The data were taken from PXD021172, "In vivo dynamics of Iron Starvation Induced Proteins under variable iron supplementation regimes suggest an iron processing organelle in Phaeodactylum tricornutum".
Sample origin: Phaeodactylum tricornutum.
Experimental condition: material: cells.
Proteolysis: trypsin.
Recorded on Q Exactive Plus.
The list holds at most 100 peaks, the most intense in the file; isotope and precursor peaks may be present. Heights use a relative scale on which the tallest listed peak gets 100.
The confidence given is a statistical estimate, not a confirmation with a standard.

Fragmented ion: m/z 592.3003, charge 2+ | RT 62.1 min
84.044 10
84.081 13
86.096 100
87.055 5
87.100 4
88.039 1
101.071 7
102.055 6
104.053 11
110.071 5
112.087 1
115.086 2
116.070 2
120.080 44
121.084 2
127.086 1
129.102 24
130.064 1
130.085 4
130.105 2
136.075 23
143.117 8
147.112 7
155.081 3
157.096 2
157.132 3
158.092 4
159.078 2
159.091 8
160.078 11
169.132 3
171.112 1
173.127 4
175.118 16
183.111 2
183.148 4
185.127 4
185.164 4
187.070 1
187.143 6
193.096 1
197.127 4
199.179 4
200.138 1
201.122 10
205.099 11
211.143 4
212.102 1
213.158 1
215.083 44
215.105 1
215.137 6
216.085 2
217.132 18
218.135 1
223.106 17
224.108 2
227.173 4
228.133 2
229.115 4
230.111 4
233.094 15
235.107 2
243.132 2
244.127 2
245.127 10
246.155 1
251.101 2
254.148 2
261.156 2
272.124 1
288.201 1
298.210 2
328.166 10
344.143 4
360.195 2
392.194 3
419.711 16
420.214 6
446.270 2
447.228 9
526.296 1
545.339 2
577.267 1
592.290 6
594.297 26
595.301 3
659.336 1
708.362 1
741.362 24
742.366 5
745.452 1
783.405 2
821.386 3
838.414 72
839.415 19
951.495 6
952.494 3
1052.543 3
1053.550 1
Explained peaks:
ion	m/z
y1 +R	175.118
y2 +A	246.155
y3 +N	360.195
y4 +S	447.228
y5 +F	594.297
y6 +F	741.362
y7 +P	838.414
y7++	419.711
y8 +L	951.495
y9 +T	1052.543
b2 +MT	233.094
y1-NH3	158.092
y5-NH3	577.267
y7-NH3	821.386
b2-H2O	215.083
b3-H2O	328.166
a2	205.099
internal LP-CO	183.148
internal TL-CO	187.143
internal TL-H2O	197.127
internal LP	211.143
internal TL	215.137
internal PF-CO	217.132
internal FS	235.107
internal PF	245.127
internal PFF	392.194
Imm-L/I	86.096
Imm-N	87.055
Imm-M	104.053
Imm-R-NH3	112.087
Imm-F	120.080
Imm-L/I isotope	87.100
Imm-F isotope	121.084
b2-H2O isotope	216.085
internal PF-CO isotope	218.135
y7++ isotope	420.214
y5 isotope	595.301
y6 isotope	742.366
y7 isotope	839.415
y8 isotope	952.494
y9 isotope	1053.550
Proposed peptide: MTLPFFSNAR (confidence 99%)
PTMs: none; Molecular formula: C54H82N14O14S; Monoisotopic mass: 1182.5856 Da; Mass error: +0.4 ppm; Bonds covered: 9 of 9; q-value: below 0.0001; Precursor neutral mass: 1182.586 Da; Residues whose order the peaks leave open: none